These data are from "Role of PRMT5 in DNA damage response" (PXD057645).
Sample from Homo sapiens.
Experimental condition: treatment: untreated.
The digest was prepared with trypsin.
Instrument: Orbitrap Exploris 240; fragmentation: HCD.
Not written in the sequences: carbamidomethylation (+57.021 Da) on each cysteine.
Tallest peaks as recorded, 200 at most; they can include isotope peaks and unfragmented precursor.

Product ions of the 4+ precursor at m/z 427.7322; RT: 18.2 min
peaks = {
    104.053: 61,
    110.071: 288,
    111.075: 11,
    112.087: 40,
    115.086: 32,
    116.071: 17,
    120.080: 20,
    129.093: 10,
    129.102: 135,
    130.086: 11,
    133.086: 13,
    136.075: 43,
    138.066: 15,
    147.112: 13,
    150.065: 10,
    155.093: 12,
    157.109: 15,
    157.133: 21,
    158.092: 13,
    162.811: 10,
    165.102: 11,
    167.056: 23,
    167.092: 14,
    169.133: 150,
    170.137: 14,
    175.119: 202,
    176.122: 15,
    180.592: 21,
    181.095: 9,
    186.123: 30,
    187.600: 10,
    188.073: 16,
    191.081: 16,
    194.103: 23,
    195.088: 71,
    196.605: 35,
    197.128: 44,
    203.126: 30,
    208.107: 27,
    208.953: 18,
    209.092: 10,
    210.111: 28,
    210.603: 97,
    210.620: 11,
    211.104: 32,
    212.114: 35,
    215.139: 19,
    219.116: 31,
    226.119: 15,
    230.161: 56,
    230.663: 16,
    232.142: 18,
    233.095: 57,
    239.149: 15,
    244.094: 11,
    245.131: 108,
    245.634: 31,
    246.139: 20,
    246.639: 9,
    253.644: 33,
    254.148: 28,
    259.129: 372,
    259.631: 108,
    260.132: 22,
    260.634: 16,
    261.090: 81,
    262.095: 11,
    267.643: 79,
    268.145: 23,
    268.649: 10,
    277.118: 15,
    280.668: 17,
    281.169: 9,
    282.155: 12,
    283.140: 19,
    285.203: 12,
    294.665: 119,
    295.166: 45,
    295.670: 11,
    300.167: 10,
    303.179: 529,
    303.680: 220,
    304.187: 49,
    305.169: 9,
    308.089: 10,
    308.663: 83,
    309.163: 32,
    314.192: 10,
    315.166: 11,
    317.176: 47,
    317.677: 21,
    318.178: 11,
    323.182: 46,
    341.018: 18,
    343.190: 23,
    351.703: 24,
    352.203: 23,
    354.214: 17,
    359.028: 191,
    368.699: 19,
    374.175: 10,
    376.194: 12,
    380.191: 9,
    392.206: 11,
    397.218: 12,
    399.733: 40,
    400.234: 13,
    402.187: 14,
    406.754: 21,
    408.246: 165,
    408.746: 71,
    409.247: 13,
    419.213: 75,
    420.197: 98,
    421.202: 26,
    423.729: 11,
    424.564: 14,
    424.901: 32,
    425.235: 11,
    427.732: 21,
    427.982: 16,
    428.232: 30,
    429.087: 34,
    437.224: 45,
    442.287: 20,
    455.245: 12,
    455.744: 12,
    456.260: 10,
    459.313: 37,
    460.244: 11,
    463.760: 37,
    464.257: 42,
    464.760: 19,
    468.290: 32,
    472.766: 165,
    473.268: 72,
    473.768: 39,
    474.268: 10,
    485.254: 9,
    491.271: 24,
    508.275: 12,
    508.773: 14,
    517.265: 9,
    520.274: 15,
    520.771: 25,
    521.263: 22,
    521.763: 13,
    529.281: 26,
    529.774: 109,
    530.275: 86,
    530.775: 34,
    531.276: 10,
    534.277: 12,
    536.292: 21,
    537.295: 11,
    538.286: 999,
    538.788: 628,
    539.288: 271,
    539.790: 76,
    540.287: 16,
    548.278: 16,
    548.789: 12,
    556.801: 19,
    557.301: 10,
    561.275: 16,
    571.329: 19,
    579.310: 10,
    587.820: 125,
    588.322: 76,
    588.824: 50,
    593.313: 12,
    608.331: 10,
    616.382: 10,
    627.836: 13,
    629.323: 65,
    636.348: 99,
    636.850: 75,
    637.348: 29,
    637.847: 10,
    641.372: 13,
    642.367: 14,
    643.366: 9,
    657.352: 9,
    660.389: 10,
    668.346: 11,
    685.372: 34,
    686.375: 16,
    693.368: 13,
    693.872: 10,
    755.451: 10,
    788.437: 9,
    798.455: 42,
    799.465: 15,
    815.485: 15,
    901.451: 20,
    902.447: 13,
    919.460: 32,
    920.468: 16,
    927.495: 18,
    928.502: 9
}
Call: HGKNPVMELNEKRR
Posterior probability: 0.99
Molecular formula: C71H122N26O21S
Theoretical neutral mass: 1706.8999 Da
Error: -0.1 ppm
Bonds covered: 10 of 13
Source protein: Interleukin enhancer-binding factor 3 (ILF3, Q12906)
Precursor neutral mass: 1706.900 Da
Residues whose order the peaks leave open: H1-G2, N10-E11, K12-R13
Assignments:
mz,ion
104.053,immonium M
110.071,immonium H
111.075,immonium H isotope
112.087,immonium R-NH3
157.109,y1-H2O
158.092,y1-NH3
167.092,a2
169.133,internal PV-CO
170.137,internal PV-CO isotope
175.119,y1
176.122,y1 isotope
186.123,internal GK
195.088,b2
197.128,internal PV
210.111,b4-H2O++
210.603,b4-NH3++
211.104,b4-NH3++ isotope
219.116,b4++
230.161,y3++
230.663,y3++ isotope
233.095,internal ME-CO
244.094,internal NE
259.129,b5-NH3++
259.631,b5-NH3++ isotope
260.132,b5-NH3++ 2nd isotope
260.634,b5-NH3++ 3rd isotope
261.090,internal ME
262.095,internal ME isotope
267.643,b5++
268.145,b5++ isotope
268.649,b5++ 2nd isotope
285.203,internal KR
300.167,internal GKN
305.169,b3-H2O
308.663,b6-NH3++
309.163,b6-NH3++ isotope
314.192,y2-NH3
317.176,b6++
317.677,b6++ isotope
318.178,b6++ 2nd isotope
323.182,b3
343.190,y5-NH3++
351.703,y5++
374.175,internal MEL
397.218,internal GKNP
399.733,y6-NH3++
400.234,y6-NH3++ isotope
408.246,y6++
408.746,y6++ isotope
409.247,y6++ 2nd isotope
419.213,b4-H2O
420.197,b4-NH3
421.202,b4-NH3 isotope
424.564,y10+++
427.732,precursor++++
427.982,precursor++++ isotope
428.232,precursor++++ 2nd isotope
437.224,b4
442.287,y3-NH3
459.313,y3
463.760,y7-H2O++
464.257,y7-NH3++
464.760,y7-NH3++ isotope
472.766,y7++
473.268,y7++ isotope
473.768,y7++ 2nd isotope
474.268,y7++ 3rd isotope
529.281,y8-H2O++
529.774,y8-NH3++
530.275,y8-NH3++ isotope
530.775,y8-NH3++ 2nd isotope
531.276,y8-NH3++ 3rd isotope
534.277,b5
538.286,y8++
538.788,y8++ isotope
539.288,y8++ 2nd isotope
539.790,y8++ 3rd isotope
571.329,y4-NH3
579.310,y9-NH3++
587.820,y9++
588.322,y9++ isotope
588.824,y9++ 2nd isotope
627.836,y10-NH3++
636.348,y10++
636.850,y10++ isotope
637.348,y10++ 2nd isotope
637.847,y10++ 3rd isotope
685.372,y5-NH3
686.375,y5-NH3 isotope
693.368,y11++
693.872,y11++ isotope
798.455,y6-NH3
799.465,y6-NH3 isotope
815.485,y6
927.495,y7-NH3
928.502,y7-NH3 isotope